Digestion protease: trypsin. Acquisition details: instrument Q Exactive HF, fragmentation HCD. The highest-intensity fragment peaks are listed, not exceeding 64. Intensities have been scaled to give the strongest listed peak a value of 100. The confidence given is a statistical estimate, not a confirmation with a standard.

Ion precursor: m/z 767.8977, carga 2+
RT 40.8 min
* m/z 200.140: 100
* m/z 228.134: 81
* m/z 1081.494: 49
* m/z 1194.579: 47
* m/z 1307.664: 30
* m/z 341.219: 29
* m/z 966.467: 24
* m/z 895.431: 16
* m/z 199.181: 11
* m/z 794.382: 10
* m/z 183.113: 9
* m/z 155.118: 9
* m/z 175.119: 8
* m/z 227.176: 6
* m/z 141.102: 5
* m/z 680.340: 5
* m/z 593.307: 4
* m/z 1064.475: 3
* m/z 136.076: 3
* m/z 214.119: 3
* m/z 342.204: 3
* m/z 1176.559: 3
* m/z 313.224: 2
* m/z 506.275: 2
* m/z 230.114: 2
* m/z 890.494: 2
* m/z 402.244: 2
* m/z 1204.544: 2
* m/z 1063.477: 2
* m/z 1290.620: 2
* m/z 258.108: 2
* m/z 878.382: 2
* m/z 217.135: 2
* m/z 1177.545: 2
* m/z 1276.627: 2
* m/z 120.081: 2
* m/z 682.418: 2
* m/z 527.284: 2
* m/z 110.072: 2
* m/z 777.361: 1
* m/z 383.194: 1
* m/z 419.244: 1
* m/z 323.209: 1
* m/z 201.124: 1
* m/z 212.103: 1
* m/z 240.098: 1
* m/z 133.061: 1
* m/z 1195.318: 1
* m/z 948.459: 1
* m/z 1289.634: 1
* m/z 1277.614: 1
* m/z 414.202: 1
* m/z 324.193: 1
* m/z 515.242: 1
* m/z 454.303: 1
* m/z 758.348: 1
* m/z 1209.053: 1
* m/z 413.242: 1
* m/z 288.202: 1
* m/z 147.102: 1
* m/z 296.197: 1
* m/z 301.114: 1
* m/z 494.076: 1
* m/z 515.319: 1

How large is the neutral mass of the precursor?
Take the m/z, subtract 1.00728, multiply what remains by 2, and you get 1533.781 Da.

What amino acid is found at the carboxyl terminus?
That is arginine (R).

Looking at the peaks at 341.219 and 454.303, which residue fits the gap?
The two peaks differ by 113.084; this matches leucine or isoleucine (L/I), residue mass 113.084.

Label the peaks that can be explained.
175.119 (y1 +R), 288.202 (y2 +L), 419.244 (y3 +M), 506.275 (y4 +S), 593.307 (y5 +S), 680.340 (y6 +S), 794.382 (y7 +N), 895.431 (y8 +T), 966.467 (y9 +A), 1081.494 (y10 +D), 1194.579 (y11 +I), 1307.664 (y12 +I), 228.134 (b2 +NI), 341.219 (b3 +I), 454.303 (b4 +I), 777.361 (y7-NH3), 948.459 (y9-H2O), 1063.477 (y10-H2O), 1064.475 (y10-NH3), 1176.559 (y11-H2O), 1177.545 (y11-NH3), 323.209 (b3-H2O), 324.193 (b3-NH3), 200.140 (a2), 313.224 (a3), 199.181 (internal II-CO), 227.176 (internal II), 342.204 (internal IID), 413.242 (internal IIDA)

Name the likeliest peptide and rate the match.
NIIIDATNSSSMLR [0.99]

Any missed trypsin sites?
None present.

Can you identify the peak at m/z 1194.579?
The annotation at m/z 1194.579 is y11, which stands for the last 11 residues (IDATNSSSMLR), charge 1+.